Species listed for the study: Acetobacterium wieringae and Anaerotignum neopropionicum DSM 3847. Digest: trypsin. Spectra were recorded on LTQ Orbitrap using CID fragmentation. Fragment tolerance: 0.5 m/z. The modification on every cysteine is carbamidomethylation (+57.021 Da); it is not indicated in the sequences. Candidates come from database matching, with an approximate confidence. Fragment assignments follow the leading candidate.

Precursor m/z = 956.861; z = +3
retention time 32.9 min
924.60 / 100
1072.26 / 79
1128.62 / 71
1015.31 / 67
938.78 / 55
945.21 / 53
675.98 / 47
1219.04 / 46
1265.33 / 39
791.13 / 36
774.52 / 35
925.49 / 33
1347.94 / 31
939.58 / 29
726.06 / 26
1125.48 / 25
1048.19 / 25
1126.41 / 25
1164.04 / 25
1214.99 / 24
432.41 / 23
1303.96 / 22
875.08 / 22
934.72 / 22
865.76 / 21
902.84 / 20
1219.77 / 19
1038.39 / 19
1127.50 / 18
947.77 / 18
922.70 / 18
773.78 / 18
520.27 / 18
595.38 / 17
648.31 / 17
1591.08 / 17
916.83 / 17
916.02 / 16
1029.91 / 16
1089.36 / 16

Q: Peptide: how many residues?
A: The peptide is 29 residues long.

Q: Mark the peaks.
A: 432.41 [y4], 595.38 [b6-H2O], 774.52 [y8], 916.02 [y19^2], 1015.31 [y21^2], 1048.19 [b21^2], 1072.26 [y22^2], 1128.62 [y23^2], 1164.04 [y24^2], 1214.99 [y25^2], 1219.04 [b25^2], 1265.33 [y26^2], 1347.94 [b28^2]

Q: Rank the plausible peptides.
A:
- LILTTAINPTPAGEGKTTTTIGVADGLSR: 0.99

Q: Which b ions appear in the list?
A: b21, b25 and b28.

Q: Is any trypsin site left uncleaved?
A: It contains 1, located after K16.